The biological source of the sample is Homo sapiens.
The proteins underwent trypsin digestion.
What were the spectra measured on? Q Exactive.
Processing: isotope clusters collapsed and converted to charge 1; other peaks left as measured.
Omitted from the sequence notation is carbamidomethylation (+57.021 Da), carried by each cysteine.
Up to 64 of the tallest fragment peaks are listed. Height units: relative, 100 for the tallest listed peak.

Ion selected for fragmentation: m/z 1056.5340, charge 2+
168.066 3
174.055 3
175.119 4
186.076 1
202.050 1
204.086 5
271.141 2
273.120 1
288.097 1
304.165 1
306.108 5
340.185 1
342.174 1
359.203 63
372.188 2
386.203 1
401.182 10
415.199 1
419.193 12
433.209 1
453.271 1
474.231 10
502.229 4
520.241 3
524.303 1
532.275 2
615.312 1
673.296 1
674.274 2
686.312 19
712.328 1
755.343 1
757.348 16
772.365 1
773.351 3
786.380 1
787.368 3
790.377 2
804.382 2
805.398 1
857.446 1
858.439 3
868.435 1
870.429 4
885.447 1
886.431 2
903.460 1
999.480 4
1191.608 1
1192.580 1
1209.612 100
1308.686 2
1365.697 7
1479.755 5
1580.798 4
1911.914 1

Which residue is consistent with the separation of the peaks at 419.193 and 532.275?
Gap: 113.082 | Match: leucine or isoleucine (L/I) | Residue mass: 113.084

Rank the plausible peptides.
1. ISW(+31.99)LTNGVPIEIAPDDPSR 85%

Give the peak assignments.
175.119 [y1] | 359.203 [y3] | 474.231 [y4] | 686.312 [y6] | 757.348 [y7] | 870.429 [y8] | 999.480 [y9] | 1209.612 [y11] | 1308.686 [y12] | 1365.697 [y13] | 1479.755 [y14] | 1580.798 [y15] | 1911.914 [y17] | 419.193 [b3] | 532.275 [b4] | 804.382 [b7] | 903.460 [b8] | 342.174 [y3-17] | 1191.608 [y11-18] | 1192.580 [y11-17] | 401.182 [b3-18] | 615.312 [b5-18] | 786.380 [b7-18] | 787.368 [b7-17] | 885.447 [b8-18] | 886.431 [b8-17] | 271.141 [int(NGV)] | 273.120 [int(TNG)] | 288.097 [int(SW(+31.99)-18)] | 306.108 [int(SW(+31.99))] | 340.185 [int(PIE)] | 372.188 [int(TNGV)] | 386.203 [int(LTNG)] | 415.199 [int(W(+31.99)LT-18)] | 433.209 [int(W(+31.99)LT)] | 453.271 [int(PIEI)] | 520.241 [int(SW(+31.99)LT)]

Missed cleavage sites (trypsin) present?
Missed cleavages: none.

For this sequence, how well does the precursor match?
The theoretical m/z is 1056.5340, which gives an error of 0.0 ppm.

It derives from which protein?
Neuronal cell adhesion molecule (NRCAM, Q92823), residues 392 to 410.

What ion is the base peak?
The ion observed at m/z 1209.612 is y11. It represents the last 11 residues (PIEIAPDDPSR), charge 1+.